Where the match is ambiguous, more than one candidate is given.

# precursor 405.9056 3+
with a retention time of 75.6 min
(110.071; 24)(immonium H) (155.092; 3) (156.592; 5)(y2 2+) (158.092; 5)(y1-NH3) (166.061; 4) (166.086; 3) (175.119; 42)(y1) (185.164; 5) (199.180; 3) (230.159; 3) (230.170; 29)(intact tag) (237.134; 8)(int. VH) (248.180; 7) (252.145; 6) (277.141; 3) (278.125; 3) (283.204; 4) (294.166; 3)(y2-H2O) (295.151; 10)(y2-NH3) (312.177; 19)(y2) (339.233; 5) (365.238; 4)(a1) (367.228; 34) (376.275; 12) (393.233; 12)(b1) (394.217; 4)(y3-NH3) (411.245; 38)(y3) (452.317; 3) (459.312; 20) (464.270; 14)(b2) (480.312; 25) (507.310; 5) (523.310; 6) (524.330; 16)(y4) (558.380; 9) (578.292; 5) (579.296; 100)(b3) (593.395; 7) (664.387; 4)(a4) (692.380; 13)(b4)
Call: [+229.1629]-YADIIVHR (very strong, 99%)
Modifications: a TMT 6/10/11-plex tag on the N-terminus | Theoretical neutral mass: 1214.6974 Da | Mass error: -2.0 ppm | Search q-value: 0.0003 | Source protein: Exosome complex exonuclease RRP44 (Dis3, Q9CSH3) | Order taken from the database: none

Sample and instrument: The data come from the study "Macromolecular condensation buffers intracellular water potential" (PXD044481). organism=Mus musculus. Sample conditions: material: primary lung fibroblasts; tmt channels: control, hypoosmotic, hyperosmotic, low temperature, high temperature (duplicates) mixed in one run. Digestion of the proteins employed trypsin. Which instrument and fragmentation? Q Exactive and HCD.